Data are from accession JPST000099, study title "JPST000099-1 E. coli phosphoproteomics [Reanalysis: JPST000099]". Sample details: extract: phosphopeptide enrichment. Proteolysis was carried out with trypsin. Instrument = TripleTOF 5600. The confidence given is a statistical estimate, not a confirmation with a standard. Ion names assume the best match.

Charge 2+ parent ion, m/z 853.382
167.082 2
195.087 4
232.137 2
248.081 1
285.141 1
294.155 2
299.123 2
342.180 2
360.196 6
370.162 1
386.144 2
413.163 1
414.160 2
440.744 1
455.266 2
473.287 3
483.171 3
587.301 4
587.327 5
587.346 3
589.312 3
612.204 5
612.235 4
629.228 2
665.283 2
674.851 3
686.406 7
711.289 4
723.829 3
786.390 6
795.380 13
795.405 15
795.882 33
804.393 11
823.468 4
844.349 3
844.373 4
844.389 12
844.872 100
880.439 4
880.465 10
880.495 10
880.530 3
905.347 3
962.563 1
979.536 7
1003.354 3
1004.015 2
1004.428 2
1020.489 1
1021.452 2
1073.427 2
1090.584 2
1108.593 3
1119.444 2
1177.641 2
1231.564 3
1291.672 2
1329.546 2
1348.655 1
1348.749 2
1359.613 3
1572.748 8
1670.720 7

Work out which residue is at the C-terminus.
R, that is, arginine.

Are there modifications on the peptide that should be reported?
Yes. The peptide carries the following: phosphorylation on S5.

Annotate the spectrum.
y2 +GR 232.137
y4 +GA 360.196
y5 +L 473.287
y6 +N 587.327
y7 +V 686.406
y8 +H 823.468
y9 +G 880.465
y9^2+ 440.744
y10 +V 979.536
y11 +E 1108.593
y14^2+ +GNS[Phospho] 723.829
b10 1119.444
y11-H2O 1090.584
y12-H3PO4^2+ 589.312
y13-H3PO4 1291.672
y14-H3PO4 1348.655
y14-H3PO4^2+ 674.851
b3-H2O 299.123
b4-H2O 413.163
b6-H3PO4 629.228
b10-H3PO4 1021.452
b12-NH3 1329.546
precursor-H3PO4^2+ 804.393
precursor-H2O^2+ 844.373
precursor-NH3^2+ 844.872
internal-GH 195.087
internal-VGH 294.155

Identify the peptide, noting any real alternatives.
  QMGNS[Phospho]EVGHVNLGAGR (prob. 99%)

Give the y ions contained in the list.
y2, y4, y5, y6, y7, y8, y9, y10, y11 and y14.

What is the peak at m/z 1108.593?
That's y11 at m/z 1108.593, in other words the last 11 residues (EVGHVNLGAGR), charge 1+.